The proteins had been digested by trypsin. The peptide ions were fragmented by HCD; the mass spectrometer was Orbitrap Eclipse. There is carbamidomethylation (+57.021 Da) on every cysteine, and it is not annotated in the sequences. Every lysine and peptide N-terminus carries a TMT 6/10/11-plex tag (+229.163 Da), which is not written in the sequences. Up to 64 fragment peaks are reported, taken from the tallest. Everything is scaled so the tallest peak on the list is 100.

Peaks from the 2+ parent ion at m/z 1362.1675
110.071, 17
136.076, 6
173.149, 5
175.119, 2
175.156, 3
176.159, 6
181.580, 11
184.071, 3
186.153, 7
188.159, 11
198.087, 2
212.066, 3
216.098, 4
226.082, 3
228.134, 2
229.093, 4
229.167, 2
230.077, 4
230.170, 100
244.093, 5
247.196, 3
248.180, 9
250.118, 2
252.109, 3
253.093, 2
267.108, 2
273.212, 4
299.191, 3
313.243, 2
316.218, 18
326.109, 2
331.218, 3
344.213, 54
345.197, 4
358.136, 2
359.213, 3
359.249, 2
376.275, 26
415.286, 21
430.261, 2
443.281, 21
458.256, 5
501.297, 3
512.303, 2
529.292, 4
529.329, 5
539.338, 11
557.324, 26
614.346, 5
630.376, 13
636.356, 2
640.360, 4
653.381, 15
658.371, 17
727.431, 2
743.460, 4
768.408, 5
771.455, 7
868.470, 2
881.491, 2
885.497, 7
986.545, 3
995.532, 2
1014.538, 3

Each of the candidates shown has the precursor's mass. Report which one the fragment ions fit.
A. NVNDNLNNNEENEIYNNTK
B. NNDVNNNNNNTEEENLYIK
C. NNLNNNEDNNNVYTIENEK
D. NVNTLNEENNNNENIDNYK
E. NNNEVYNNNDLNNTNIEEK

Best fit: D
Matching the b and y ions to the spectrum gives 5 for A, 3 for B, 3 for C, 13 for D and 3 for E.

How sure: secure
Peak labels: 230.170 tag ion, 344.213 b1, 376.275 y1, 557.324 b3, 443.281 b2, 415.286 a2, 316.218 a1, 658.371 b4, 653.381 y3, 630.376 a4, 539.338 y2, 771.455 b5, 885.497 b6, 136.076 imm. Y, 768.408 y4, 529.329 a3, 244.093 internal NE, 229.093 internal NN, 640.360 b4-H2O, 230.077 internal DN, 743.460 a5, 216.098 internal NT, 226.082 internal NE-H2O, 1014.538 b7, 986.545 a7, 995.532 y6, 881.491 y5, 868.470 b6-NH3, 228.134 internal LN, 636.356 y3-NH3, 198.087 internal NT-H2O, 359.249 y1-NH3, 358.136 internal ENN